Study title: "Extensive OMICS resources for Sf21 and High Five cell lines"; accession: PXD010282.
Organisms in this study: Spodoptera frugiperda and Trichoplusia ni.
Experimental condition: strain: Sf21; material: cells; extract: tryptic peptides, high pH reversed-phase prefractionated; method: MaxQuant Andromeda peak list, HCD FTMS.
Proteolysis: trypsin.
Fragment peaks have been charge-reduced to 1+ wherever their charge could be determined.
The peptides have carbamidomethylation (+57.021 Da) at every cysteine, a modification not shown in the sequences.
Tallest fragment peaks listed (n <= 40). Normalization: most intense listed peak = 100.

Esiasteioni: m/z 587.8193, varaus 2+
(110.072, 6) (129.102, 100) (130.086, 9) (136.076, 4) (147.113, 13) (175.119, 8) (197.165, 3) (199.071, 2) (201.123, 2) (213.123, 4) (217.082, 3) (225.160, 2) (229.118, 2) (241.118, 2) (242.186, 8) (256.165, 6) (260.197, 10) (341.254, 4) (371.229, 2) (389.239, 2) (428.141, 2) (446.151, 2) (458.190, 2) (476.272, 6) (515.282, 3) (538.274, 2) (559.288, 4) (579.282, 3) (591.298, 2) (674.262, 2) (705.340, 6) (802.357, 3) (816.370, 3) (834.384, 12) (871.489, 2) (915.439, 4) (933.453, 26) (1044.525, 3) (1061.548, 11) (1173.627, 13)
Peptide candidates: {"IKVENDSEIK": "99%"}
Mods: none
Molecular formula: C50H87N13O19
Precursor mass error: -0.1 ppm
Bond coverage: 9 of 9
Observed mass: 1173.624 Da
Matched peaks:
m/z 129.102: y1-H2O
m/z 130.086: y1-NH3
m/z 147.113: y1
m/z 199.071: int SE-H2O
m/z 201.123: int VE-CO
m/z 217.082: int SE
m/z 225.160: b2-NH3
m/z 229.118: int VE
m/z 242.186: b2
m/z 260.197: y2
m/z 341.254: b3
m/z 371.229: y3-H2O
m/z 389.239: y3
m/z 446.151: int ENDS
m/z 458.190: int VEND
m/z 476.272: y4
m/z 591.298: y5
m/z 705.340: y6
m/z 816.370: y7-H2O
m/z 834.384: y7
m/z 915.439: b8
m/z 933.453: y8
m/z 1044.525: y9-NH3
m/z 1061.548: y9